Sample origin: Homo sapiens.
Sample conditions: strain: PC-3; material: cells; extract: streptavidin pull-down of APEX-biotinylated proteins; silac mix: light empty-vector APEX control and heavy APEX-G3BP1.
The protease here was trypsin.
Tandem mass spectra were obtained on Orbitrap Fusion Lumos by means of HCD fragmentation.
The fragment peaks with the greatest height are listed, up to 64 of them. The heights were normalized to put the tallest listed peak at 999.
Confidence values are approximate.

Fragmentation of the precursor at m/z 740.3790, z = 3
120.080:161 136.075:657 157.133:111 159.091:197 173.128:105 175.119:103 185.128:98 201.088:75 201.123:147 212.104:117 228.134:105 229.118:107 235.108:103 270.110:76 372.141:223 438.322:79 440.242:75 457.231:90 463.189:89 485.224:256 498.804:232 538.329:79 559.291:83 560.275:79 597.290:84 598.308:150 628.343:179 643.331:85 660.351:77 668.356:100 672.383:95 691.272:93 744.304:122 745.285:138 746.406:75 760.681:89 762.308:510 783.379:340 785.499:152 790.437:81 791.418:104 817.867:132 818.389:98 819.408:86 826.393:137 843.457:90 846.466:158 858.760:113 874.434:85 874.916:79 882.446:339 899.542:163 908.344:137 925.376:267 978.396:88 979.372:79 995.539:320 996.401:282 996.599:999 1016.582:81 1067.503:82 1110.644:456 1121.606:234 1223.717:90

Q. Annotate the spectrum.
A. y4 = 438.32, y7 = 785.50, y8 = 899.54, y9 = 996.60, y9++ = 498.80, y10 = 1110.64, y11 = 1223.72, y15++ = 846.47, b2 = 212.10, b7 = 691.27, b8 = 762.31, b9 = 925.38, b10 = 996.40, b8-H2O = 744.30, b8-NH3 = 745.29, b9-NH3 = 908.34, b10-H2O = 978.40, b10-NH3 = 979.37, int. AI-CO = 157.13, int. AI = 185.13, int. IN = 228.13, int. YA = 235.11, int. PDG = 270.11, int. PNSFI = 559.29, F immonium = 120.08, Y immonium = 136.08

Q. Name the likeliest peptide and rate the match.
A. NPDGGSYAYAINPNSFILGLK(+8.01)
ID confidence: confident, 99%
Next best: n/a

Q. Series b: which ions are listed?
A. b2, b7, b8, b9 and b10.

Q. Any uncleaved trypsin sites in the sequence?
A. The peptide contains none.

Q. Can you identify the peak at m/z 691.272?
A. m/z 691.272, ion b7, the first 7 residues (NPDGGSY), charge 1+.

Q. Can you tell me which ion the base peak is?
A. Identity of m/z 996.599: y9 - the last 9 residues (PNSFILGLK), charge 1+.